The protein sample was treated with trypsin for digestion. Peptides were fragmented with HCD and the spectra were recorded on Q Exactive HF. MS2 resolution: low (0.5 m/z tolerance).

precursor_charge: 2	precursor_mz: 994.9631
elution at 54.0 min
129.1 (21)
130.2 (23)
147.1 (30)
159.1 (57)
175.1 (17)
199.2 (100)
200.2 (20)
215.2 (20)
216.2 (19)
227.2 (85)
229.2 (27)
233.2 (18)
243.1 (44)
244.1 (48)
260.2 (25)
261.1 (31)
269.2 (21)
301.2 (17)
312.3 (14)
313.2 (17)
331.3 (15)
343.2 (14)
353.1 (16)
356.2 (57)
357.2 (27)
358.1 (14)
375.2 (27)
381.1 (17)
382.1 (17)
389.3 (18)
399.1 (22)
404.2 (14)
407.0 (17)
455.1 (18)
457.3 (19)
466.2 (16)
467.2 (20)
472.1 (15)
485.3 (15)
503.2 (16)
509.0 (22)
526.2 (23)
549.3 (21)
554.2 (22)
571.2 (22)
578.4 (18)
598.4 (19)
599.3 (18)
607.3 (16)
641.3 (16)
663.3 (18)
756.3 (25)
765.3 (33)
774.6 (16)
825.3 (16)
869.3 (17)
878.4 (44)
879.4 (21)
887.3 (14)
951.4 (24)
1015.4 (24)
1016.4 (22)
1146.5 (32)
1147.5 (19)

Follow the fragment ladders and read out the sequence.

Precursor at m/z 994.9631 and 2+, hence neutral mass 1987.912 Da.

y ladder (C-terminus first), start = water + proton (19.018):
y1 147.1: +128.1 = K/Q
y2 260.2: +113.1 = L/I
y3 389.3: +129.1 = E
y4 549.3: +160.0 = C(+57.02)
y5 663.3: +114.0 = N
y7 878.4: +215.1 = maybe K/Q + S, or N + T; order not shown
y8 1015.4: +137.0 = H
y9 1146.5: +131.1 = M
Between the last y ion and the whole peptide (MH+): 842.4 = a gap that this step does not resolve

b series, read from the N-terminus, starting from a proton (1.007):
b2 227.2: +226.2 = maybe E + P, or L/I + L/I; order not shown
b3 356.2: +129.0 = E

Across the two ladders, b 356.2 to the complement of y 1146.5: 487.2 = a gap that this step does not resolve

The steps fix <gap 226.2>E<gap 487.2>MH<gap 215.1>NC[Carbamidomethyl]EL(K/Q), where a mass stands for residues that they leave open. L is written for L/I.

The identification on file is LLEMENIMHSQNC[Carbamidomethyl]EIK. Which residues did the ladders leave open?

- LL: calculated 226.168, observed 226.2
- MENI: calculated 487.210, observed 487.2
- SQ: calculated 215.091, observed 215.1
Its calculated mass is 1987.917 Da, and the precursor gives 1987.912.

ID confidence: 0.99
Identified fragments: 129.1 = y1-H2O+, 147.1 = y1+, 199.2 = a2+, 227.2 = b2+, 260.2 = y2+, 356.2 = b3+, 389.3 = y3+, 549.3 = y4+, 598.4 = b5-H2O+, 663.3 = y5+, 825.3 = b7-H2O+, 878.4 = y7+, 879.4 = y7+ isotope, 1015.4 = y8+, 1146.5 = y9+, 1147.5 = y9+ isotope